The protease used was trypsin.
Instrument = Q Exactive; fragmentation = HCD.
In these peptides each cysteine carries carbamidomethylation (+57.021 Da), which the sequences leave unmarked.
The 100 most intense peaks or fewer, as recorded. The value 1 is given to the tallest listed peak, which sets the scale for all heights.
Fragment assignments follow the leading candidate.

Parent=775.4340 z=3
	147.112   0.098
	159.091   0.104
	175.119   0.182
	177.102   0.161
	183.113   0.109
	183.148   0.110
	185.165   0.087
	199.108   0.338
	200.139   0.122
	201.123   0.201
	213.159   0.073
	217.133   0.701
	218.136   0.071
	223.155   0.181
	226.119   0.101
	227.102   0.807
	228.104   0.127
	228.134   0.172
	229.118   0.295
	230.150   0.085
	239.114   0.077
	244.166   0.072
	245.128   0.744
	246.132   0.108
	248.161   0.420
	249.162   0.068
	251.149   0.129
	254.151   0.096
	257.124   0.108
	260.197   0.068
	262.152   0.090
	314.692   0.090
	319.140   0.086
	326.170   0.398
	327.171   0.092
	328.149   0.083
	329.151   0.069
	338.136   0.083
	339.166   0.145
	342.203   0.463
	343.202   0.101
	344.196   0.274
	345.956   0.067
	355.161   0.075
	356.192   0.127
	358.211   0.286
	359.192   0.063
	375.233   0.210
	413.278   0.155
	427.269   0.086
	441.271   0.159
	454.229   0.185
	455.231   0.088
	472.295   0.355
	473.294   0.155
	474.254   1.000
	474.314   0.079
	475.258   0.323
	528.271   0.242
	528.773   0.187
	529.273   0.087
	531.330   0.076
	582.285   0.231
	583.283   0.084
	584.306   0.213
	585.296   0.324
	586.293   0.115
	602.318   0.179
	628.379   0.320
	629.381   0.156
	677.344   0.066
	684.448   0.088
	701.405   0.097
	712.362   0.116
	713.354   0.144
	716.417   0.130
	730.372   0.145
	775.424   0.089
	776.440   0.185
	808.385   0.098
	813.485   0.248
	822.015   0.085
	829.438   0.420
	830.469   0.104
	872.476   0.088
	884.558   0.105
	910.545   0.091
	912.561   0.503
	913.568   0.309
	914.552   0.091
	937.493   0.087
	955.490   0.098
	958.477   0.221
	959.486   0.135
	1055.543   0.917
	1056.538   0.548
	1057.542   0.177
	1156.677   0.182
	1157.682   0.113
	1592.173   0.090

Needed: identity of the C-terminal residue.
Lysine (K)

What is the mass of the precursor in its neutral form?
It is 2323.280 Da, since (m/z − 1.00728) × 3 gives that value.

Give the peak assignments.
147.112	y1 +K
248.161	y2 +T
474.254	y4 +PE
602.318	y5 +Q
730.372	y6 +Q
829.438	y7 +V
958.477	y8 +E
1055.543	y9 +P
528.271	y9(2+)
229.118	b2 +LD
342.203	b3 +L
441.271	b4 +V
813.485	b7 +KPF
912.561	b8 +V
1156.677	b10 +PF
230.150	y2-18
359.192	y3-18
584.306	y5-18
712.362	y6-18
713.354	y6-17
201.123	a2
413.278	a4
884.558	a8
185.165	int. LV-28
199.108	int. PE-28
200.139	int. VQ-28
213.159	int. LV
217.133	int. PF-28
226.119	int. QP
227.102	int. PE
228.134	int. VQ
245.128	int. PF
257.124	int. QQ
326.170	int. PEV
328.149	int. PET
344.196	int. PFV
355.161	int. QPE
356.192	int. VQQ
358.211	int. PFL
454.229	int. PEVQ
472.295	int. VKPF
582.285	int. PEVQQ
701.405	int. PFVPFL
218.136	int. PF-28+i
228.104	int. PE+i
246.132	int. PF+i
249.162	y2+i
327.171	int. PEV+i
455.231	int. PEVQ+i
473.294	int. VKPF+i
475.258	y4+i
528.773	y9(2+)+i
529.273	y9(2+)+2i
583.283	int. PEVQQ+i
913.568	b8+i
959.486	y8+i
1056.538	y9+i
1057.542	y9+2i
1157.682	b10+i

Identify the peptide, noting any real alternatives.
LDLVKPFVPFLPEVQQPETK
Confidence: 0.99

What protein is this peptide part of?
Protein transport protein SEC61 subunit alpha (MMYC01_206530, A0A175VZ81), residues 7 to 26.

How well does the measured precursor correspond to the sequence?
Referenced to the computed m/z of 775.4349, the error is -1.1 ppm.